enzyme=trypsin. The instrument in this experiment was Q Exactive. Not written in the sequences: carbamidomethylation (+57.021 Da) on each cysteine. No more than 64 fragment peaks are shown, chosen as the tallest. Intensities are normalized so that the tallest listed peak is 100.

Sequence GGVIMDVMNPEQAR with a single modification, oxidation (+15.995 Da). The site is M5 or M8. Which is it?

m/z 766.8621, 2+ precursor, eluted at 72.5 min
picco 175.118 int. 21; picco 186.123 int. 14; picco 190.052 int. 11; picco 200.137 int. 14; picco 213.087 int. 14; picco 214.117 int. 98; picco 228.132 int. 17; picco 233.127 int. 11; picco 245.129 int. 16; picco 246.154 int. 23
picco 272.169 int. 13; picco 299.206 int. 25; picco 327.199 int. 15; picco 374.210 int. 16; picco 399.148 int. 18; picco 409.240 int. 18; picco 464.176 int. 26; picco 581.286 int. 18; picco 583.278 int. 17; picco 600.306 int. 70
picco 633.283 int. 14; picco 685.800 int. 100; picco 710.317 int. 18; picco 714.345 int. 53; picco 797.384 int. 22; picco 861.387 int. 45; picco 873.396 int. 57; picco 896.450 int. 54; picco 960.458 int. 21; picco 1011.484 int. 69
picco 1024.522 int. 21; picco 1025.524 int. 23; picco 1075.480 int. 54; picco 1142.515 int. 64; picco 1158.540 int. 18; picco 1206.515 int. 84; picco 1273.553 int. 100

Localization to M8 is in line with y7 at 861.387, y8 at 960.458 and y9 at 1075.480; localization to M5 is not. GGVIMDVM[Oxidation]NPEQAR, with M8 as the site.

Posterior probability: 99%
What each peak is: y1 175.118 | a3 186.123 | b3 214.117 | internal IM 245.129 | y2 246.154 | a4 299.206 | b4 327.199 | y3 374.210 | y5-17 583.278 | y5 600.306 | y6 714.345 | y7-64 797.384 | y7 861.387 | y8-64 896.450 | y8 960.458 | y9-64 1011.484 | y9 1075.480 | y10-64 1142.515 | y10 1206.515